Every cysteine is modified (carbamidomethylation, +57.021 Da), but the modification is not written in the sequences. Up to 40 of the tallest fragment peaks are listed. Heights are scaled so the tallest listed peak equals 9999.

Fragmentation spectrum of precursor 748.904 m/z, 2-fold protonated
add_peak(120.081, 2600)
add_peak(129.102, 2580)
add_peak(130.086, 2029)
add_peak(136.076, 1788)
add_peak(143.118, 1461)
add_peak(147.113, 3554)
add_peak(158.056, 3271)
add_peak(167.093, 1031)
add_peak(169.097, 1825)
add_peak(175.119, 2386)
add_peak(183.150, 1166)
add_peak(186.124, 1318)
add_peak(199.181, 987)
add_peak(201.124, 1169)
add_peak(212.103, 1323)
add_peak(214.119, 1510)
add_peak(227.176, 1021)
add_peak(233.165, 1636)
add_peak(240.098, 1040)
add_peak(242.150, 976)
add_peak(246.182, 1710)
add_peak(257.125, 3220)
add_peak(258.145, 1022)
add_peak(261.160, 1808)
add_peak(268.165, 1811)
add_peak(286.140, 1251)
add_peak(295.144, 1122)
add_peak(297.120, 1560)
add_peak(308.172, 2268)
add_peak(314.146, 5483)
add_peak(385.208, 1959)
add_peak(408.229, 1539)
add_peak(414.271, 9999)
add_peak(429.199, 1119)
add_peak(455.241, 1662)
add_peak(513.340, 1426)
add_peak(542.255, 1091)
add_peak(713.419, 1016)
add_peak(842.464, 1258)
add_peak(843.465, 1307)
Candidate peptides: {"(carb)-NVGLDIEAEVPAVK": "99%"}
Modifications: carbamylation on the N-terminus; Formula: C65H109N17O23; Calculated mass: 1495.7882 Da; Explained intensity: 62%; Source protein: T-complex protein 1 subunit theta (CCT8, P50990); Position in protein: 477-490; Organism: Homo sapiens; Precursor neutral mass: 1495.793 Da
Matched peaks: 129.102: y1-18; 130.086: y1-17; 147.113: y1; 158.056: b1; 169.097: PA internal; 240.098: b2-17; 246.182: y2; 257.125: b2; 268.165: VPA internal; 286.140: GLD internal; 297.120: b3-17; 314.146: b3; 385.208: VGLD internal; 414.271: y4; 429.199: DIEA internal; 513.340: y5; 542.255: b5; 713.419: y7; 842.464: y8; 843.465: y8 isotope

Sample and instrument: The specimen is from Homo sapiens. Experimental condition: clinical group: histologically normal; time: fetal; material: brain; extract: basic reversed-phase peptide fractionation; method: basic reversed-phase fractionation, LTQ Orbitrap Elite; fraction: 14. Digested with trypsin. Fragmentation type: HCD.